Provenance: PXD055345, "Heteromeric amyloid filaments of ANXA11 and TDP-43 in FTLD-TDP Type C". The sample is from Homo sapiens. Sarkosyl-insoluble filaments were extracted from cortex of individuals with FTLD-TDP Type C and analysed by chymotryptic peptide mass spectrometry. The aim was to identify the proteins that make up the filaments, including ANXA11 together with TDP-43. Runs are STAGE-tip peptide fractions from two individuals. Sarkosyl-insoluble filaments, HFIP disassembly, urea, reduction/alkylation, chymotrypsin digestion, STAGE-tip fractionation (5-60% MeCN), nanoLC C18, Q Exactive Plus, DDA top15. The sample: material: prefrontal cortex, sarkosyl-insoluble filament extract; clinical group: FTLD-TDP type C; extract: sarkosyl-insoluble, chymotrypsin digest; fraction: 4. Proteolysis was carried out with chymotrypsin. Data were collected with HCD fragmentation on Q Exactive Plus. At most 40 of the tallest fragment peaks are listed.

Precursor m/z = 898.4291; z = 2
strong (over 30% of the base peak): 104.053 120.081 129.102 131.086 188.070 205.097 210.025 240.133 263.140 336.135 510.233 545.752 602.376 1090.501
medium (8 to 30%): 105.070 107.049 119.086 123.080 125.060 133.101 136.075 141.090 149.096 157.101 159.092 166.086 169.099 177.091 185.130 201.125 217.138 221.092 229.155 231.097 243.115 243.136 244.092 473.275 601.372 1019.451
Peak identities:
205.097: y1
336.135: y2
1019.451: b12
1090.501: b13
104.053: immonium M
159.092: immonium W
Sequence: AMGM(+15.99)LAGAATGAALGSLMW, 0.30; AM(+15.99)GMLAGAATGAALGSLMW, 0.30
The fragments leave the site open.
Observed mass: 1794.844 Da